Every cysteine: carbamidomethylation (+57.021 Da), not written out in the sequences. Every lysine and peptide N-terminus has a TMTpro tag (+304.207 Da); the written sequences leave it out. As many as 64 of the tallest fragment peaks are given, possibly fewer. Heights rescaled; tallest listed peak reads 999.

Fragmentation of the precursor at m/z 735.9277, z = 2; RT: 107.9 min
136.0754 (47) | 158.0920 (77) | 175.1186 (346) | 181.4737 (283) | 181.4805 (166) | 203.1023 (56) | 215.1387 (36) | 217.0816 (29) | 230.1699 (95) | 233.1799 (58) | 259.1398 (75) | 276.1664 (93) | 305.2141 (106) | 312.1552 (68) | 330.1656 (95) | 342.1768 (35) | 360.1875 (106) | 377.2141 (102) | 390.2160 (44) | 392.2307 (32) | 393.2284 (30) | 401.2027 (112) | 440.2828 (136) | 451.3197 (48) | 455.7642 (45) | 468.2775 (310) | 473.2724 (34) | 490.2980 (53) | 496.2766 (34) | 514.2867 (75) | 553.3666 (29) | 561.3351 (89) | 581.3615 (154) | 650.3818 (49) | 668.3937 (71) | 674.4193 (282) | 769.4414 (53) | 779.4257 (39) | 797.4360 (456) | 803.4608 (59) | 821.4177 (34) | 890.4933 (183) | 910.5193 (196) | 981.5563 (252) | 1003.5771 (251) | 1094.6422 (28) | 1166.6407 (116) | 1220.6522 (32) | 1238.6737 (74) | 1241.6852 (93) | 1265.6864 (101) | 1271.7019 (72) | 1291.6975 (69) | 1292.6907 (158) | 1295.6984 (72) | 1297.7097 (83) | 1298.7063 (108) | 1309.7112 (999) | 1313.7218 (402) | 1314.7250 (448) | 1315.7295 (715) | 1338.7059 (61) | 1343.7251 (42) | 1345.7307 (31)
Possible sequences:
  YISEIAITTR | 0.50
  YISELAITTR | 0.50
I/L variants: identical fragment masses.
Measured neutral mass: 1469.841 Da
Peak labels (top candidate): {"y1": 175.12, "y2": 276.17, "y3": 377.21, "y4": 490.30, "y5": 561.34, "y6": 674.42, "y7": 803.46, "y8": 890.49, "y9": 1003.58, "b1": 468.28, "b2": 581.36, "b3": 668.39, "b4": 797.44, "b5": 910.52, "b6": 981.56, "b7": 1094.64, "y1-NH3": 158.09, "y2-NH3": 259.14, "y3-NH3": 360.19, "y4-NH3": 473.27, "y7-H2O^2": 393.23, "b3-H2O": 650.38, "b4-H2O": 779.43, "a1": 440.28, "a2": 553.37, "a4": 769.44, "int TT": 203.10, "int IT": 215.14, "int SE": 217.08, "int ISE-H2O": 312.16, "int ISE": 330.17, "int SEIA": 401.20, "Imm-Y": 136.08, "tag ion": 305.21}

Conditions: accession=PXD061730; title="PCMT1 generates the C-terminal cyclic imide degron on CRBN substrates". Species listed for the study: Homo sapiens and Mus musculus. Experimental condition: run type: fraction series; material: hippocampus; tmt channels: wild type and Crbn knockout mice (4 each); fraction: 14. The proteins had been digested by trypsin. Peptides were fragmented with HCD and the spectra were recorded on Orbitrap Eclipse.